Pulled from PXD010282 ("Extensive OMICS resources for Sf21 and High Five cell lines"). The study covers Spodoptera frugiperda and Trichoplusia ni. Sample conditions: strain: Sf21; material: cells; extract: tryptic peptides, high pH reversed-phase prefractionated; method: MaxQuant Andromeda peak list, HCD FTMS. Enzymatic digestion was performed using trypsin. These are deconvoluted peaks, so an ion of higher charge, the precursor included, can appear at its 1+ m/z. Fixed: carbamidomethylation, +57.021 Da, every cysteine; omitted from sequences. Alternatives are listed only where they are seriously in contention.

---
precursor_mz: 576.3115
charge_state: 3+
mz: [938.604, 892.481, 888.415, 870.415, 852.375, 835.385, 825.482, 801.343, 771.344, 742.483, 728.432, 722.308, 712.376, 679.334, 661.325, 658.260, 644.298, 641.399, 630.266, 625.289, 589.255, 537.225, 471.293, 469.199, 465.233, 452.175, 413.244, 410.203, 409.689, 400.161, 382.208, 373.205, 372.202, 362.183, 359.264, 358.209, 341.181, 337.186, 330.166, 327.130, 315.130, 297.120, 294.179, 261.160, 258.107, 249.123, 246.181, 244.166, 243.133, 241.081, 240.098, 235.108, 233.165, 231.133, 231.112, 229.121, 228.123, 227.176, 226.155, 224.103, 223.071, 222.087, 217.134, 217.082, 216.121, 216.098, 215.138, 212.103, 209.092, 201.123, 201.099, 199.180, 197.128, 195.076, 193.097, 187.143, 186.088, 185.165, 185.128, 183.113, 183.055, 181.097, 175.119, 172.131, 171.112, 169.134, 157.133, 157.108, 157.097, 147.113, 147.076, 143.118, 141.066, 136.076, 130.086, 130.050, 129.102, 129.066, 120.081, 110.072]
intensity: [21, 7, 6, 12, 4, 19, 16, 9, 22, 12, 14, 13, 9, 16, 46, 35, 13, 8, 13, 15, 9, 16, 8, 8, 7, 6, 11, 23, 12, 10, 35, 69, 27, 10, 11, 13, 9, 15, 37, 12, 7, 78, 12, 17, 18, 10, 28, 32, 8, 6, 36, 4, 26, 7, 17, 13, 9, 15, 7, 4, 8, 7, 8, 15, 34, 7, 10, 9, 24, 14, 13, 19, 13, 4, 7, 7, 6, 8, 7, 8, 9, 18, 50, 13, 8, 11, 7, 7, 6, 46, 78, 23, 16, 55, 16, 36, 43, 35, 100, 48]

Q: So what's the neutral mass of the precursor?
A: The m/z less the proton mass (1.00728), all multiplied by 3, is 1725.913 Da.

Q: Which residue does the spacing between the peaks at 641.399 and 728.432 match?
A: Difference 87.033, in line with serine (S) (residue mass 87.032).

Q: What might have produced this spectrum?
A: EFDFHLLPSGIINPK (confident, 99%)

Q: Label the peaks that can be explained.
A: {"y1": 147.113, "y2": 244.166, "y3": 358.209, "y4": 471.293, "y6": 641.399, "y7": 728.432, "y8": 825.482, "y8²⁺": 413.244, "y1-H2O": 129.102, "y1-NH3": 130.086, "y2-H2O": 226.155, "y3-NH3": 341.181, "b5-H2O": 658.260, "b6-H2O": 771.344, "a2": 249.123, "internal-DFH": 400.161, "imm H": 110.072, "imm F": 120.081}

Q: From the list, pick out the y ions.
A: y1, y2, y3, y4, y6, y7 and y8.

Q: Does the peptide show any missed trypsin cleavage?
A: No.

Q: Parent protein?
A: Adenylosuccinate synthetase (LOC118275336, A0A2H1W6Y8, Spodoptera frugiperda), residues 81 to 95.